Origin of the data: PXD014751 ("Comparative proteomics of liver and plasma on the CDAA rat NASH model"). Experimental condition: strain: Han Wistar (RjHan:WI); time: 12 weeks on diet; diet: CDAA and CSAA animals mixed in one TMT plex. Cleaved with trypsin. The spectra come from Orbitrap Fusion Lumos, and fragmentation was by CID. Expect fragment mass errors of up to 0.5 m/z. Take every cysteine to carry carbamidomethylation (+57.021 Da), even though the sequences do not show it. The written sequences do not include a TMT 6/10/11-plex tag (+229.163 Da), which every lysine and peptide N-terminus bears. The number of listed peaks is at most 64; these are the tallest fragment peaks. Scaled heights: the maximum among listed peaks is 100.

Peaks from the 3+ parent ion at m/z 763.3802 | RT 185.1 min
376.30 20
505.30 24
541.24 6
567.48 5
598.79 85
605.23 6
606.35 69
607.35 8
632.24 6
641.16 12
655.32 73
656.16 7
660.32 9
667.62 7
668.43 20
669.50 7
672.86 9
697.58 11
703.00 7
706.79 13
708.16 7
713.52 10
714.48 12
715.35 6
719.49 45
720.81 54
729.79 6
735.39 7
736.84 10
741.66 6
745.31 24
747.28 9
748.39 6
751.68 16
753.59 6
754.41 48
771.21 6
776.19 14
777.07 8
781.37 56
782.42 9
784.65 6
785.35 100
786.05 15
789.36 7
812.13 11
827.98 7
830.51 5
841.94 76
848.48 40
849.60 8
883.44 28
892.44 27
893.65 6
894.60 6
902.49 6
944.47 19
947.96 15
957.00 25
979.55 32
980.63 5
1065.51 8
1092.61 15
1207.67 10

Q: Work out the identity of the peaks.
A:
- 376.30: y1+
- 505.30: y2+
- 606.35: y3+
- 719.49: y4+
- 848.48: y5+
- 979.55: y6+
- 1092.61: y7+
- 1207.67: y8+
- 672.86: y9++
- 754.41: y10++
- 812.13: y11++
- 781.37: b5+
- 944.47: b6+
- 541.24: b7++
- 598.79: b8++
- 655.32: b9++
- 720.81: b10++
- 785.35: b11++
- 841.94: b12++
- 892.44: b13++
- 957.00: b14++
- 830.51: y5-H2O+
- 883.44: b13-H2O++
- 947.96: b14-H2O++
- 607.35: y3+ iso1
- 782.42: b5+ iso1
- 849.60: y5+ iso1
- 980.63: y6+ iso1

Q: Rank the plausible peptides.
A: MAYADYHDLMEITEK [99%]

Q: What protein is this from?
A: Lysine--tRNA ligase (Kars1, Q5XIM7), residues 371 to 385 (other genes whose proteins hold it: 1).

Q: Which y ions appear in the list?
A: y1, y2, y3, y4, y5, y6, y7, y8, y9, y10 and y11.